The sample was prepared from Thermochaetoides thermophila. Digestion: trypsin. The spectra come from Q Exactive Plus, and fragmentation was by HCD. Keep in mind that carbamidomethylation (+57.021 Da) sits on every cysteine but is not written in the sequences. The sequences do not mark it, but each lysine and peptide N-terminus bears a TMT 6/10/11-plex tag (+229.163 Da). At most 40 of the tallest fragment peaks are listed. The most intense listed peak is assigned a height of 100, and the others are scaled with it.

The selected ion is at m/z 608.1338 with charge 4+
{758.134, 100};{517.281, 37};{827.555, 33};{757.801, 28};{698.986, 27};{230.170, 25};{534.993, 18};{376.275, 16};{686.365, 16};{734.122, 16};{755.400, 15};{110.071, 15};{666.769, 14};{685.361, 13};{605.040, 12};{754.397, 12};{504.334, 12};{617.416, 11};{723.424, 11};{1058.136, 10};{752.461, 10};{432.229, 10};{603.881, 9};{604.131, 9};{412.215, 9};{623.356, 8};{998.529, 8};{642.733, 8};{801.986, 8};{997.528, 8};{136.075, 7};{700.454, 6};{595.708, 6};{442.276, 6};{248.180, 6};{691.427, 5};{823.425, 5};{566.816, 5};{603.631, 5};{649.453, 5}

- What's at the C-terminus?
  Lysine, K.

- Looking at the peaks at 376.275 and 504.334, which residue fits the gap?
  Between the peaks lies a gap of 128.059, matching glutamine (Q), for which the residue mass is 128.059.

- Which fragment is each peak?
  376.275 [y1 +K]; 504.334 [y2 +Q]; 617.416 [y3 +L]; 827.555 [y5 +PL]; 649.453 [y7²⁺ +LK]; 698.986 [y8²⁺ +V]; 666.769 [y11³⁺ +KED]; 432.229 [b2 +SD]; 517.281 [b5²⁺ +KED]; 566.816 [b6²⁺ +V]; 623.356 [b7²⁺ +L]; 801.986 [b8²⁺ +K]; 534.993 [b8³⁺]; 605.040 [b10³⁺ +PL]; 642.733 [b11³⁺ +L]; 603.631 [precursor-H2O⁴⁺]; 603.881 [precursor-NH3⁴⁺]; 230.170 [cleaved tag]; 604.131 [precursor-NH3⁴⁺ iso1]

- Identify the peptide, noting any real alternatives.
  SDKEDVLKPLLQK
Match confidence: near certain, 99%

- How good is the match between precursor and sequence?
  Error in ppm: -0.6 (calculated m/z 608.1342).

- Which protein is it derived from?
  Beta-hexosaminidase (CTHT_0057690, G0SCL8, Chaetomium thermophilum), residues 365 to 377.

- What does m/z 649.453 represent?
  The signal at m/z 649.453 corresponds to y7²⁺, namely the last 7 residues (LKPLLQK), charge 2+.